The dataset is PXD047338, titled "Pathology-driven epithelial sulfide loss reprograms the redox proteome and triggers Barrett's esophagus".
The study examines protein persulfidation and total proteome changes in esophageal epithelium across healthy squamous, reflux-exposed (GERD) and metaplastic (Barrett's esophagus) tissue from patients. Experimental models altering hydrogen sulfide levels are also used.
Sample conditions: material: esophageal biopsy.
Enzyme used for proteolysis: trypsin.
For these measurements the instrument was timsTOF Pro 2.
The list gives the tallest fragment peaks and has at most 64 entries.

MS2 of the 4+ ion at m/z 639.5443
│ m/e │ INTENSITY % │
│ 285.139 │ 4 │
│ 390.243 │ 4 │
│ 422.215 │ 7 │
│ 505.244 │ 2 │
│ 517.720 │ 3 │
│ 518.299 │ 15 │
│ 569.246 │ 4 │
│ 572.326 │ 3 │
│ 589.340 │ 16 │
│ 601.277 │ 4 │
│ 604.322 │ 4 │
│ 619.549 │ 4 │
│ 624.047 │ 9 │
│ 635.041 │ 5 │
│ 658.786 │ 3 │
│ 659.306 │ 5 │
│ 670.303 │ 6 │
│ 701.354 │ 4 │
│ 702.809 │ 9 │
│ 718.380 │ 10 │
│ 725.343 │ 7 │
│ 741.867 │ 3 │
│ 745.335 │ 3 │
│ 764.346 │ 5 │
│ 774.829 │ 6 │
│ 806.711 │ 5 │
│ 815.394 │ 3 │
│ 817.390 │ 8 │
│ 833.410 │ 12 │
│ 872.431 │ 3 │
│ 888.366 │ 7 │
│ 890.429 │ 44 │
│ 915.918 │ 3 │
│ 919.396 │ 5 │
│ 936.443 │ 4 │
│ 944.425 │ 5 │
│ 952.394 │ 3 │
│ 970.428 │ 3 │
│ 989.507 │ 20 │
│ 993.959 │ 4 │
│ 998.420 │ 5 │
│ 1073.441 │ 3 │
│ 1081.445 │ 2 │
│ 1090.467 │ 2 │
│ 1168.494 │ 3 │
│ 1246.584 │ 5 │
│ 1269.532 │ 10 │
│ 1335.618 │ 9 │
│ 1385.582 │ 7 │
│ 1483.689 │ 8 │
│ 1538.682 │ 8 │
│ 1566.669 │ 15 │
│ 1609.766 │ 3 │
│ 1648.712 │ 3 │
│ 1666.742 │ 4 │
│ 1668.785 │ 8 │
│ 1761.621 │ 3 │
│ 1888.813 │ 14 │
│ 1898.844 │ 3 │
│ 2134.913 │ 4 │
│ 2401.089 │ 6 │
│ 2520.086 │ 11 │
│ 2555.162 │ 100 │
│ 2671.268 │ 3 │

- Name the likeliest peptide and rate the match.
  HQGVM[Oxidation]VGM[Dioxidation]GQKDSYVGDEAQSKR, probability 90%

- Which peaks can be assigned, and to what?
  390.243: y3
422.215: b4
518.299: y4
569.246: b5
572.326: y5-NH3
589.340: y5
601.277: b11 2+
604.322: b6-CH4SO
635.041: precursor-H2O 4+
658.786: b12 2+
701.354: y6-NH3
718.380: y6
725.343: b7
741.867: y13 2+
774.829: b14-H2O 2+
806.711: y22 3+
815.394: y7-H2O
833.410: y7
872.431: y8-H2O
888.366: b8
890.429: y8
915.918: y16 2+
919.396: b17 2+
944.425: y17 2+
989.507: y9
993.959: y18 2+
1073.441: b10
1385.582: b13-H2O
1566.669: b14
1648.712: b15-NH3
2401.089: y22-NH3
2555.162: precursor

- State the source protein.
  Actin, cytoplasmic 2 (ACTG1, P63261), residues 40 to 62 (shared; other genes: 5).

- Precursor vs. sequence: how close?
  -2.3 ppm, based on a calculated m/z of 639.5458.

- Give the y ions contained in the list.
  y3, y4, y5, y6, y7, y8, y9, y13, y16, y17, y18 and y22.

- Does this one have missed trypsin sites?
  2, located after K11 and K22.